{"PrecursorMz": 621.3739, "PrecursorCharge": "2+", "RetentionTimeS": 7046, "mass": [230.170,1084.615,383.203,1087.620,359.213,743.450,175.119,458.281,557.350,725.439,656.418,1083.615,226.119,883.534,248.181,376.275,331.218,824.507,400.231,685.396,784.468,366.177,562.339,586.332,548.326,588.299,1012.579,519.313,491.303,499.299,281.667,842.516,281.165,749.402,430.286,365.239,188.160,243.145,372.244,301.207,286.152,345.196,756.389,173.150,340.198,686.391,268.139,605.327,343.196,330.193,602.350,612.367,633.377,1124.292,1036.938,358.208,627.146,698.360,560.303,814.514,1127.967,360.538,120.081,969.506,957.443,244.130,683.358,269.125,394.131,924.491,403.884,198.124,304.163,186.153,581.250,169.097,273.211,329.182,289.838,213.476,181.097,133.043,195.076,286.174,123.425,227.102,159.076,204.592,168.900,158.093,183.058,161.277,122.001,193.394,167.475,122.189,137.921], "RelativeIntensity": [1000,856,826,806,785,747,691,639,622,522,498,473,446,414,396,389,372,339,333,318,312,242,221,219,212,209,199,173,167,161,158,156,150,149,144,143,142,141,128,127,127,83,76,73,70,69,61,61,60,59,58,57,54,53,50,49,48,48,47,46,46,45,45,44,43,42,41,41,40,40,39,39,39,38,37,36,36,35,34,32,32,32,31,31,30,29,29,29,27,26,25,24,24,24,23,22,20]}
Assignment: (+229.16)-EVVVSVPQR (confidence 0.99)
Modifications: a TMT 6/10/11-plex tag on the N-terminus
Calculated mass: 1240.7342 Da
Precursor mass error: -0.8 ppm
Matched intensity: 56%
Neutral mass: 1240.733 Da
Order not fixed by the main ion series: P7-Q8
Peak assignments:
* 158.093 = y1-NH3
* 175.119 = y1
* 198.124 = internal PQ-CO
* 226.119 = internal PQ
* 230.170 = tag ion
* 286.152 = y2-NH3
* 286.174 = internal VVS
* 331.218 = a1
* 359.213 = b1
* 383.203 = y3-NH3
* 400.231 = y3
* 430.286 = a2
* 458.281 = b2
* 499.299 = y4
* 557.350 = b3
* 586.332 = y5
* 612.367 = prec-H2O 2+
* 656.418 = b4
* 685.396 = y6
* 725.439 = b5-H2O
* 743.450 = b5
* 784.468 = y7
* 824.507 = b6-H2O
* 842.516 = b6
* 883.534 = y8

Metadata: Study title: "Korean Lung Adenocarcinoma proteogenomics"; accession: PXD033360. Sample species: Homo sapiens. Sample conditions: material: lung tissue; clinical group: never-smoker lung adenocarcinoma without EGFR or ALK alteration; extract: tryptic peptides, high-pH reversed-phase fraction, global proteome; fraction: 11. Enzyme used for proteolysis: trypsin. Fragmentation by HCD; spectra measured on Q Exactive.